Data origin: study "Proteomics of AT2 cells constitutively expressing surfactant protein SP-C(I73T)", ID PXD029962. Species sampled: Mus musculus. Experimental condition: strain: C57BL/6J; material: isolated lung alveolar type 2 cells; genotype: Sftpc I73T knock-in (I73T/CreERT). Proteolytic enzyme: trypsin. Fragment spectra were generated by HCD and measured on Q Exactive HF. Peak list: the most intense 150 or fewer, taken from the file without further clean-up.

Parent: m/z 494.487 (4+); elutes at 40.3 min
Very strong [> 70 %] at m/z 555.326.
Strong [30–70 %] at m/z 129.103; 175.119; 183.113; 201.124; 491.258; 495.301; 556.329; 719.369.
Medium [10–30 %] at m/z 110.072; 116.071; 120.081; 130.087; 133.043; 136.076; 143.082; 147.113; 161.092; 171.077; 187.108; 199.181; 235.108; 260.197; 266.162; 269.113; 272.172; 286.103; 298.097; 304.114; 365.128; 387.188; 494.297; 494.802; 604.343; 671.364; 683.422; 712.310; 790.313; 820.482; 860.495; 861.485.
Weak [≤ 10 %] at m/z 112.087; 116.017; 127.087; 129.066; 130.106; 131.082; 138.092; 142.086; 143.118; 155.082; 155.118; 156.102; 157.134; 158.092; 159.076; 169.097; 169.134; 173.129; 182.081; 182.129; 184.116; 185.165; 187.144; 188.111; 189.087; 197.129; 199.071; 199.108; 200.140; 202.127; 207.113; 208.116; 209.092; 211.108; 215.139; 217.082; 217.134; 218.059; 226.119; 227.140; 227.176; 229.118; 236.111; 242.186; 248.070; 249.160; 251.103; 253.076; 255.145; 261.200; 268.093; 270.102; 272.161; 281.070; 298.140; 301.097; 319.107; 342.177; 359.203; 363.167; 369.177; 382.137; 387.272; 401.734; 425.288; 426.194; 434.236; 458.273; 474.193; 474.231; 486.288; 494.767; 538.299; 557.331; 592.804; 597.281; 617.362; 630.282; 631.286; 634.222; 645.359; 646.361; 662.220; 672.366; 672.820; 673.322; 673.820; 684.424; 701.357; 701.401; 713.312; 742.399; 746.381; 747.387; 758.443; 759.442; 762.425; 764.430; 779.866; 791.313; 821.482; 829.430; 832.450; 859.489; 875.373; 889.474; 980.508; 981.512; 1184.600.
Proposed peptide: EVSTDVC[+57.0215]GFC[+57.0215]HKPVSPR (99%)
Intensity explained: 31% | Species: Mus musculus
Fragment ions: y(1) = 175.119; y(2) = 272.172; y(3) = 359.203; y(4) = 458.273; y(5) = 555.326; y(6) = 683.422; y(7) = 820.482; y(8) = 980.508; y(10) = 1184.600; y(10)^2 = 592.804; y(11)^2 = 672.820; y(13)^2 = 779.866; b(2) = 229.118; y(1)-NH3 = 158.092; y(2)-NH3 = 255.145; y(3)-NH3 = 342.177; y(5)-NH3 = 538.299; y(7)-H2O^2 = 401.734; b(2)-H2O = 211.108; b(3)-H2O = 298.140; a(2) = 201.124; int(STD-H2O) = 286.103; int(STD) = 304.114; int(C[+57.0215]GF) = 365.128; int(C[+57.0215]HK) = 426.194; immonium H = 110.072; immonium R-NH3 = 112.087; immonium F = 120.081; immonium C(cam) = 133.043; a(2) M+1 = 202.127; y(5) M+1 = 556.329; y(5) M+2 = 557.331; y(6) M+1 = 684.424; y(7) M+1 = 821.482; y(8) M+1 = 981.512